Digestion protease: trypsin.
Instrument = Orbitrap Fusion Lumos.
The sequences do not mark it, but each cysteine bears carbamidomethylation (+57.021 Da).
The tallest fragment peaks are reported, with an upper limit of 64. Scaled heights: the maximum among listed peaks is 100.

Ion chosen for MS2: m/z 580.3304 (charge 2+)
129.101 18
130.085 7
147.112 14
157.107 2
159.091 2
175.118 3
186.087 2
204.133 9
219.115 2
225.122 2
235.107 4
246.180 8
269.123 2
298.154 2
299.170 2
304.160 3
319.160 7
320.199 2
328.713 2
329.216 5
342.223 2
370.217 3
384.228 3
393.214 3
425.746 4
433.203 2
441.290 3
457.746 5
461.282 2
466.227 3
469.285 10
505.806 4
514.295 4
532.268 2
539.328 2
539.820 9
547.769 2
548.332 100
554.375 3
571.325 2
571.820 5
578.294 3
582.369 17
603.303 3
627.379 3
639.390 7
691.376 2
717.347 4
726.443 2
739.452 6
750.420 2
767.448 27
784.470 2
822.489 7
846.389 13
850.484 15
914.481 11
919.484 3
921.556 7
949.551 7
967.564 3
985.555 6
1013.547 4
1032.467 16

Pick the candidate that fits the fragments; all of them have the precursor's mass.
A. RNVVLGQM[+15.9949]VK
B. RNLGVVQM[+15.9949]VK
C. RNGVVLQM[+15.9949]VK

A = RNVVLGQM[+15.9949]VK. Counting the matched b and y ions gives 15 for A, 10 for B and 10 for C.

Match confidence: 0.99
Fragment assignments: 129.101: y1-18, 130.085: y1-17, 147.112: y1, 246.180: y2, 299.170: int. LGQ, 320.199: b6^2+, 329.216: y3-64, 342.223: a3, 370.217: b3, 384.228: b7^2+, 393.214: y3, 441.290: a4, 457.746: b8^2+, 469.285: b4, 514.295: y5-64, 548.332: precursor-64^2+, 554.375: a5, 571.325: precursor-18^2+, 571.820: precursor-17^2+, 578.294: y5, 582.369: b5, 627.379: y6-64, 639.390: b6, 691.376: y6, 726.443: y7-64, 739.452: a7, 750.420: b7-17, 767.448: b7, 850.484: b8-64, 914.481: b8, 949.551: b9-64, 985.555: a9, 1013.547: b9
Probable co-eluting peptide: KWENAVEER/2 at m/z 580.78, with 175.118: y1, 304.160: y2, 433.203: y3, 532.268: y4, 603.303: y5, 717.347: y6, 846.389: y7, 1032.467: y8